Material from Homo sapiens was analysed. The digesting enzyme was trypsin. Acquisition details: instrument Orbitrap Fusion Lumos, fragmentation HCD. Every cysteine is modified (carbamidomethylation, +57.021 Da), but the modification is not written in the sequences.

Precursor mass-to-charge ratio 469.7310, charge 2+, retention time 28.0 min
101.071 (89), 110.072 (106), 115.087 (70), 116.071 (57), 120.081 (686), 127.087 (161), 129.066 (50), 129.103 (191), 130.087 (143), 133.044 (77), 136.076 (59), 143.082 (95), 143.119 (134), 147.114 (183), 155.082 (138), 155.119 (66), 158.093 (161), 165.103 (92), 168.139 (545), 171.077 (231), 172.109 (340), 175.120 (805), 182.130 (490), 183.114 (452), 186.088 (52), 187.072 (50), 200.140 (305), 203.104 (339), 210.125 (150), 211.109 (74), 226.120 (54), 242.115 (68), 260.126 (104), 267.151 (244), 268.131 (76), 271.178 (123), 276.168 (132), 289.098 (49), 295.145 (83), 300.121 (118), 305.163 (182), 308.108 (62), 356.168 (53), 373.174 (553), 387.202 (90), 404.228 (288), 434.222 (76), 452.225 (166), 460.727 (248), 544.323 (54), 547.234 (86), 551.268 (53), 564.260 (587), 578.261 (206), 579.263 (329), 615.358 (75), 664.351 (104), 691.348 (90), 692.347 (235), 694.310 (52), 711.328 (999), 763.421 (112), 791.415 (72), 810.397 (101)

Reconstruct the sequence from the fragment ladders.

Charge 2+ and m/z 469.7310 put the neutral mass of the precursor at 937.447 Da.

The y ladder begins at 19.018 (water plus a proton) and is read from the C-terminus:
y1 175.120: +156.102 = R
y2 276.168: +101.048 = T
y3 404.228: +128.060 = Q
y4 564.260: +160.032 = C(+57.02)
y5 711.328: +147.068 = F
y6 810.397: +99.069 = V
MH+ - last y ion: 128.06 = Q

The matched peptide reads QVFCQTR and has a calculated mass of 937.444 Da.

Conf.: 0.99
Fragment assignments: 175.12 [y1 +R], 276.17 [y2 +T], 404.23 [y3 +Q], 564.26 [y4 +C], 711.33 [y5 +F], 356.17 [y5++], 810.40 [y6 +V], 158.09 [y1-NH3], 387.20 [y3-NH3], 547.23 [y4-NH3], 210.13 [b2-H2O], 211.11 [b2-NH3], 101.07 [a1], 200.14 [a2], 460.73 [precursor-H2O++], 120.08 [imm. F], 133.04 [imm. C(cam)]